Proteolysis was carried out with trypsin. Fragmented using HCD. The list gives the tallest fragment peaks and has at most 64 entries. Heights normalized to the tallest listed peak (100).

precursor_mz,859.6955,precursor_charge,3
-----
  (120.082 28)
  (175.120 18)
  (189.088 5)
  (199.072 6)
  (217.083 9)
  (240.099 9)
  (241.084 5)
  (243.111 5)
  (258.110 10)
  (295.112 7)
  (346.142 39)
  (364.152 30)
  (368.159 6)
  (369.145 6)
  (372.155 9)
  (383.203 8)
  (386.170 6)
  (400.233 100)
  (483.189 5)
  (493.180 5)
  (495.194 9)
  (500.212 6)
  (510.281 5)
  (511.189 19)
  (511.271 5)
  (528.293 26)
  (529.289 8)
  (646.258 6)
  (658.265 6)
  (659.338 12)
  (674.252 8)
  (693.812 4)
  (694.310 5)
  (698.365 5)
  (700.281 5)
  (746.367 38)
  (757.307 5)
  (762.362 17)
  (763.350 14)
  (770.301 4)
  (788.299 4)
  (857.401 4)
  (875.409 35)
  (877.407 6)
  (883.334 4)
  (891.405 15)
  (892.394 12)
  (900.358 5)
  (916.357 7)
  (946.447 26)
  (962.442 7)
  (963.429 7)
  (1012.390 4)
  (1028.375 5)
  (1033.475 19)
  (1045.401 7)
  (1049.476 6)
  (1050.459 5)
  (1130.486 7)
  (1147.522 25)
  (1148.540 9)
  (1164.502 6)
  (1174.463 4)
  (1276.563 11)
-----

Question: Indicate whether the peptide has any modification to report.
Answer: Yes, the following: oxidation on M4.

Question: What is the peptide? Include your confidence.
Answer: DTFM[Oxidation]YNQEQQENSAESMQPQR
Match confidence: very high, 99%

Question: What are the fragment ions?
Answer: 120.082 Imm-F; 175.120 y1; 189.088 a2; 199.072 b2-H2O; 217.083 b2; 240.099 internal QE-H2O; 243.111 internal NQ; 258.110 internal QE; 295.112 internal FM[Oxidation]; 346.142 b3-H2O; 364.152 b3; 368.159 internal QEQ-H2O; 372.155 internal NQE; 383.203 y3-NH3; 386.170 internal QEQ; 400.233 y3; 493.180 b4-H2O; 500.212 internal NQEQ; 510.281 y4-H2O; 511.189 b4; 511.271 y4-NH3; 528.293 y4; 646.258 a5; 659.338 y5; 674.252 b5; 693.812 y12-H2O++; 694.310 y12-NH3++; 746.367 y6; 788.299 b6; 857.401 y7-H2O; 875.409 y7; 916.357 b7; 946.447 y8; 1028.375 b8-NH3; 1033.475 y9; 1045.401 b8; 1130.486 y10-NH3; 1147.522 y10; 1276.563 y11